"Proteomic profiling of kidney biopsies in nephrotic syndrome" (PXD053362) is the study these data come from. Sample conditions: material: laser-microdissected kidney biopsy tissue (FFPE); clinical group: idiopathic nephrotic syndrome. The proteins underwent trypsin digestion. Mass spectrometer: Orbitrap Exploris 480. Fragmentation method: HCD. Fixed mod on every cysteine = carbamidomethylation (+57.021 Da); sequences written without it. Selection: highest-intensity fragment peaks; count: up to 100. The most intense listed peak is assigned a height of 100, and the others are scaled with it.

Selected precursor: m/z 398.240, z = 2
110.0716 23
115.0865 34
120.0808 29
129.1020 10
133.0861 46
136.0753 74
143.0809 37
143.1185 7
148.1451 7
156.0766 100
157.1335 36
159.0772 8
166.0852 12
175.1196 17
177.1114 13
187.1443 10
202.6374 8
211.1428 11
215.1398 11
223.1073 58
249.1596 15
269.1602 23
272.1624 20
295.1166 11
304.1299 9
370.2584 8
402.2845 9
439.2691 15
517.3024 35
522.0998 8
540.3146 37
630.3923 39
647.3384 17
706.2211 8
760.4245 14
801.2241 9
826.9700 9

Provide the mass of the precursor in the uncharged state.
Neutral mass: 794.465 Da; formula: (m/z − 1.00728) × 2.

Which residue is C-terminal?
That is histidine (H).

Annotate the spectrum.
y1 +H 156.0766; y2 +L 269.1602; y4 +GL 439.2691; y5 +T 540.3146; b2 +AA 143.0809; a2 115.0865; int LTG 272.1624; immonium H 110.0716

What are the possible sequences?
AALTGLLH
Estimated probability: 99%
Runners-up: none

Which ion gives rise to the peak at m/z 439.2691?
Assignment for m/z 439.2691: y4, i.e. the last 4 residues (GLLH), charge 1+.